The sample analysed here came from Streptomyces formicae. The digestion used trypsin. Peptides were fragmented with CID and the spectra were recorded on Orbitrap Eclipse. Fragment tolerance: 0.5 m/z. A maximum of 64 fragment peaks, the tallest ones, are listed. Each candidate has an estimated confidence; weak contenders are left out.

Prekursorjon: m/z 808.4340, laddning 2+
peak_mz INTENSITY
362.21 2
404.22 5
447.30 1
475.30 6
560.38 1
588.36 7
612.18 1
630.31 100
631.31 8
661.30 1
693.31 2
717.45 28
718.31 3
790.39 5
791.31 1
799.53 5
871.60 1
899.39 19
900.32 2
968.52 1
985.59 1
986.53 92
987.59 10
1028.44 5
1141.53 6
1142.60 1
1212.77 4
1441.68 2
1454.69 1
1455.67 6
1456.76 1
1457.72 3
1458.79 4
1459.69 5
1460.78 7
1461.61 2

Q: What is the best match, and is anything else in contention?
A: [+304.2071]-GLLEPGDPEAASR [99%]

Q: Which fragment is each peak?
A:
| m/z | ion |
|---|---|
| 362.21 | b1 |
| 404.22 | y4 |
| 447.30 | a2 |
| 475.30 | b2 |
| 560.38 | a3 |
| 588.36 | b3 |
| 630.31 | y6 |
| 631.31 | y6 iso1 |
| 717.45 | b4 |
| 718.31 | b4 iso1 |
| 799.53 | precursor-H2O 2+ |
| 899.39 | y9 |
| 900.32 | y9 iso1 |
| 968.52 | b7-H2O |
| 986.53 | b7 |
| 987.59 | b7 iso1 |
| 1028.44 | y10 |
| 1141.53 | y11 |
| 1142.60 | y11 iso1 |
| 1212.77 | b9 |
| 1441.68 | b12 |

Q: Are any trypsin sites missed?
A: None present.

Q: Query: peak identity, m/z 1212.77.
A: m/z 1212.77 is b9: the first 9 residues (GLLEPGDPE), charge 1+.